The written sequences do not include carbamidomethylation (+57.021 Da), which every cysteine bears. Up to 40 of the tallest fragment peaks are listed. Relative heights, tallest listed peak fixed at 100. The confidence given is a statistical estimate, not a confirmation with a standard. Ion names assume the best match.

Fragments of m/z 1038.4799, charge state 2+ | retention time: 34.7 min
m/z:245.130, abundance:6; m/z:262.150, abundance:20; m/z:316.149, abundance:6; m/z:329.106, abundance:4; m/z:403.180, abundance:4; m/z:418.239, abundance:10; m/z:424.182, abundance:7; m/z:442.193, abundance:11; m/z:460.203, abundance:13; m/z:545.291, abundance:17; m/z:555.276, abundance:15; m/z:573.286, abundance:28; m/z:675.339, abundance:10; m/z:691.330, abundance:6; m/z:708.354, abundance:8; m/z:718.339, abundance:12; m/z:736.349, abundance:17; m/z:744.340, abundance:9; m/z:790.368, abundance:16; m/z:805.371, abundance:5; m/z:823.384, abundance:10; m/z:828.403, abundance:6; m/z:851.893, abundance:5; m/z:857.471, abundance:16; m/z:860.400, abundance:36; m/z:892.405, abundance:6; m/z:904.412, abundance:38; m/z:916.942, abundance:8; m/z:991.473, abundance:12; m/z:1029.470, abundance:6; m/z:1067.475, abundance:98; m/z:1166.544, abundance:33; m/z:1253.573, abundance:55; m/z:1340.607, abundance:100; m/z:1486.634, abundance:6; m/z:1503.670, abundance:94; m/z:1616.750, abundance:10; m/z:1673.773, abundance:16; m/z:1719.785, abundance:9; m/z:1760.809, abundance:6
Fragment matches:
y2	262.150
y4	418.239
y6	675.339
y7	790.368
y8	904.412
y9	1067.475
y10	1166.544
y11	1253.573
y12	1340.607
y13	1503.670
y14	1616.750
y15	1673.773
y16	1760.809
b3	316.149
b4	403.180
b5	460.203
b6	573.286
b7	736.349
b8	823.384
y13-17	1486.634
b5-18	442.193
b6-18	555.276
b7-18	718.339
b8-18	805.371
b9-18	892.405
b10-18	991.473
a6	545.291
a7	708.354
parent-18(2+)	1029.470
Assignment: SDLSGLYSSVYNDEQGVSR 99%
Calculated mass: 2074.9443 Da
Matched intensity: 86%
Bonds covered: 13 of 18
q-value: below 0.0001
Source protein: Aminopeptidase (pepN, A0A0D8FXE1)
Position in protein: 104-122
Species: Ferrimicrobium acidiphilum

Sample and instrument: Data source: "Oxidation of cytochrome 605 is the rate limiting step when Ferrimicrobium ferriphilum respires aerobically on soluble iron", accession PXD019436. In terms of species, the sample is from Ferrimicrobium acidiphilum DSM 19497. Conditions of this sample: strain: DSM 19497; material: cells. Enzyme used for proteolysis: trypsin. The peptide ions were fragmented by HCD; the mass spectrometer was Orbitrap Fusion.